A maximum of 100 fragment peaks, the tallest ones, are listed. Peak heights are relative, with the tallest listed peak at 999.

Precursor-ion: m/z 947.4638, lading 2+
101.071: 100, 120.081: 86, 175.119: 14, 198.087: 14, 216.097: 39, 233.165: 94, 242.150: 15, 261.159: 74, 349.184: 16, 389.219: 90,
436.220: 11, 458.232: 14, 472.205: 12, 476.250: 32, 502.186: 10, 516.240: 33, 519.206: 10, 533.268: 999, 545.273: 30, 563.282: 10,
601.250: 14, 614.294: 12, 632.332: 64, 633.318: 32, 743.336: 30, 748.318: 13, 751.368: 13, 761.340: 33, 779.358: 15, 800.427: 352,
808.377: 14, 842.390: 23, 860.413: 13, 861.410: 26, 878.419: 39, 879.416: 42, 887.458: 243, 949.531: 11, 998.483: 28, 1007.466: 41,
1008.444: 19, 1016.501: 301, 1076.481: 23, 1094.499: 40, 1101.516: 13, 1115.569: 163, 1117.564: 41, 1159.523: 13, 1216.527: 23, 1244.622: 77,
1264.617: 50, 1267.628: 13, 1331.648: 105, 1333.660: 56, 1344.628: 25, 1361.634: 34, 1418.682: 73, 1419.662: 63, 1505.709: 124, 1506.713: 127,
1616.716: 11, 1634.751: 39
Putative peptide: FLQSSSEVESPAVPSSSR [0.99]
Elemental formula: C80H128N22O31
Monoisotopic mass: 1892.9116 Da
Error: +0.8 ppm
Matched intensity: 86%
Cleavages seen: 14 of 17
Organism: Homo sapiens
Precursor neutral mass: 1892.913 Da
Stretches of unproven order: F1-L2, P11-A12
Ion assignments: y5 = 533.27, y8 = 800.43, y10 = 1016.50, y9 = 887.46, y11 = 1115.57, y15 isotope = 1506.71, y15 = 1505.71, y13 = 1331.65, immonium Q = 101.07, a2 = 233.17, b3 = 389.22, immonium F = 120.08, y12 = 1244.62, b2 = 261.16, y14 = 1418.68, y6 = 632.33, b8 isotope = 879.42, b9 = 1007.47, b10 = 1094.50, b8 = 878.42, internal-QS = 216.10, b7-H2O = 761.34, y5-NH3 = 516.24, b4 = 476.25, b5-H2O = 545.27, y10-H2O = 998.48, b13-NH3 = 1344.63, b10-H2O = 1076.48, y3 = 349.18, internal-LQ = 242.15, b7 = 779.36, y16-H2O++ = 808.38, y1 = 175.12, internal-QS-H2O = 198.09, b8-H2O = 860.41, y12-NH3++ = 614.29, y4 = 436.22, b5 = 563.28

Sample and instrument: Sampled organism(s): Homo sapiens. The sample: extract: whole proteome; method: triplex SILAC (light/medium/heavy), basic reversed-phase fractionation, Q Exactive; silac mix: light DMSO, medium lenalidomide 1 uM, heavy lenalidomide 10 uM; fraction: 02. Digestion: trypsin. Fragmentation by HCD.